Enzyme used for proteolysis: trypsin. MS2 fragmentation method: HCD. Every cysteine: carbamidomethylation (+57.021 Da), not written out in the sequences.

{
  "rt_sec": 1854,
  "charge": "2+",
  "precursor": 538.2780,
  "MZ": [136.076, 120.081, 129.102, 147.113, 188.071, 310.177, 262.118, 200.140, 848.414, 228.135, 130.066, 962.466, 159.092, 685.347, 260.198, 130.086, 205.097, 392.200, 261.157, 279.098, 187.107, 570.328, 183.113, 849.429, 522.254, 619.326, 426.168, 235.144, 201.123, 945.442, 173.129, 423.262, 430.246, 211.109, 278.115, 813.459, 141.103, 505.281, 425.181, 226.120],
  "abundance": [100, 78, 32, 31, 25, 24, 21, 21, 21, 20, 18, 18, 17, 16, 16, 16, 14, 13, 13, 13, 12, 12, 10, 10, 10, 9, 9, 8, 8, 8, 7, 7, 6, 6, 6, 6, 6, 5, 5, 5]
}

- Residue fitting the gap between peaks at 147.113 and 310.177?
  With a residue mass of 163.063, tyrosine (Y) matches the gap of 163.064.

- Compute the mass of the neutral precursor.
  (m/z − 1.00728) × 2 = 1074.541 Da.

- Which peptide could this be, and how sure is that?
  INYDFLYK
Match confidence: secure
Next best: nothing close

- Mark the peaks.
  120.081 (imm. F); 129.102 (y1-H2O); 130.086 (y1-NH3); 136.076 (imm. Y); 147.113 (y1); 200.140 (a2); 211.109 (b2-NH3); 228.135 (b2); 278.115 (internal NY); 279.098 (internal YD); 310.177 (y2); 423.262 (y3); 426.168 (internal YDF); 570.328 (y4); 848.414 (y6); 945.442 (y7-NH3); 962.466 (y7)

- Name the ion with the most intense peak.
  For m/z 136.076, the assignment is imm. Y: the immonium ion of tyrosine.

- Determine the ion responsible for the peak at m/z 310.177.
  m/z 310.177 is labelled y2, which refers to the last 2 residues (YK), charge 1+.

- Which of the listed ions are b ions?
  b2.

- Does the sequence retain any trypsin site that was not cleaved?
  None.